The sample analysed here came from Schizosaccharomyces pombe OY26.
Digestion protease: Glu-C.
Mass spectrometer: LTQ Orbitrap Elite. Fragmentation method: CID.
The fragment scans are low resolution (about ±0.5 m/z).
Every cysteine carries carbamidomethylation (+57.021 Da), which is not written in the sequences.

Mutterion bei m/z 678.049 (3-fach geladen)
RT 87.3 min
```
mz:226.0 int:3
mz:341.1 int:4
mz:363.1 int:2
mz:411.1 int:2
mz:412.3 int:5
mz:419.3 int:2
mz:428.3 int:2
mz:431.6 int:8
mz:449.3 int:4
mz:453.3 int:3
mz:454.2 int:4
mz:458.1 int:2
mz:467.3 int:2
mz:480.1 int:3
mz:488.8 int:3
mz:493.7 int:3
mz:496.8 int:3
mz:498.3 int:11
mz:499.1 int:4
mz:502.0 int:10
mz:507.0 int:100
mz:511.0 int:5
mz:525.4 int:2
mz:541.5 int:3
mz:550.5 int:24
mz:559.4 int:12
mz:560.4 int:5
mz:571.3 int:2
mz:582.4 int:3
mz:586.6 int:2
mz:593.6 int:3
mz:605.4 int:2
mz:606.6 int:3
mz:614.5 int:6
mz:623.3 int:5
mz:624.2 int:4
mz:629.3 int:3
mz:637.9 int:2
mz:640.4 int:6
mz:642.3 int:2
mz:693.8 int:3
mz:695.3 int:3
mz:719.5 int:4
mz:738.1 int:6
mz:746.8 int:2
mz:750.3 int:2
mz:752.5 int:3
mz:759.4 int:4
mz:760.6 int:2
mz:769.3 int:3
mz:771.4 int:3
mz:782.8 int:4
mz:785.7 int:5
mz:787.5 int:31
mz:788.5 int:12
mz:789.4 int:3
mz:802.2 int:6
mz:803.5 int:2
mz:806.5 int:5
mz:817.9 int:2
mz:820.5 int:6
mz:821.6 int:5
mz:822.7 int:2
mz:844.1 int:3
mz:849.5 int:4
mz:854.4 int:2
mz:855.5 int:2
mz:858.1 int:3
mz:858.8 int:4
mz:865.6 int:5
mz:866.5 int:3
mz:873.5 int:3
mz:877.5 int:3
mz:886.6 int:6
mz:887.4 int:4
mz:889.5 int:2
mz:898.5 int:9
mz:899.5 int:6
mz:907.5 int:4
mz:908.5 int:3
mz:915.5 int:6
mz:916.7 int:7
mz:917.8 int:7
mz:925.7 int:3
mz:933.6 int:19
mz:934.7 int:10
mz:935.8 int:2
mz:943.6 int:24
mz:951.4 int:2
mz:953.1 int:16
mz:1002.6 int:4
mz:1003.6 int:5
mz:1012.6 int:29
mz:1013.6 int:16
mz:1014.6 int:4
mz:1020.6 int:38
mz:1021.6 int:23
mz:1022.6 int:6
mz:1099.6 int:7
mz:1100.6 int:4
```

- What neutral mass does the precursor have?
  The expression (m/z − 1.00728) × 3 evaluates to 2031.125 Da.

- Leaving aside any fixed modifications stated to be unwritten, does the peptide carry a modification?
  No, none to report.

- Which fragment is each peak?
  y5 (559.4) | y7 (787.5) | y9 (1012.6) | y9 2+ (507.0) | y14 2+ (771.4) | b6 (719.5) | b7 (820.5) | b8 (933.6) | b9 (1020.6) | y8-NH3 (898.5) | b7-NH3 (803.5) | b9-H2O 2+ (502.0) | y10 2+ or b10-H2O 2+ (550.5) | y5 iso1 (560.4) | y7 iso1 (788.5) | y8-NH3 iso1 (899.5) | b8 iso1 (934.7) | y9 iso1 (1013.6) | b9 iso1 (1021.6)

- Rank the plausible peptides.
  KAYKDLTLSPQDLKLGLE (0.99)

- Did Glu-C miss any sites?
  Missed cleavages: none.

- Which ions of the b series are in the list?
  b6, b7, b8 and b9.